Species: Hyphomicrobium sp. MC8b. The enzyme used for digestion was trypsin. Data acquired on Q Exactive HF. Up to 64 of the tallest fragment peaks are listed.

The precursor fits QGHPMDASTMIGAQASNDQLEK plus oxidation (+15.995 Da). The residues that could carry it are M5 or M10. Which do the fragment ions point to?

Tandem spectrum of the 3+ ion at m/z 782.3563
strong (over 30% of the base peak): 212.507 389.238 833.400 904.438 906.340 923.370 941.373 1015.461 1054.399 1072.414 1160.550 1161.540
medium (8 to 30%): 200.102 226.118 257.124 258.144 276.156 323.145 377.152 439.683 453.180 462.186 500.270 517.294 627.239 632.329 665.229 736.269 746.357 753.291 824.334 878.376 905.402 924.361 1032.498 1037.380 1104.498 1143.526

M5, not M10, is consistent with b7(2+) at 377.152, b7 at 753.291 and b9 at 941.373. With the modification at M5, the peptide reads QGHPM[Oxidation]DASTMIGAQASNDQLEK.

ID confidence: near certain
Interpreted peaks: 276.16 y2; 389.24 y3; 517.29 y4; 632.33 y5; 746.36 y6; 833.40 y7; 904.44 y8; 1032.50 y9; 1160.55 y11; 323.15 b3; 753.29 b7; 377.15 b7(2+); 941.37 b9; 1072.41 b10; 258.14 y2-H2O; 500.27 y4-NH3; 1015.46 y9-NH3; 1143.53 y11-NH3; 665.23 b6-NH3; 736.27 b7-NH3; 923.37 b9-H2O; 924.36 b9-NH3; 462.19 b9-H2O(2+); 1054.40 b10-H2O; 200.10 AQ internal; 257.12 GAQ internal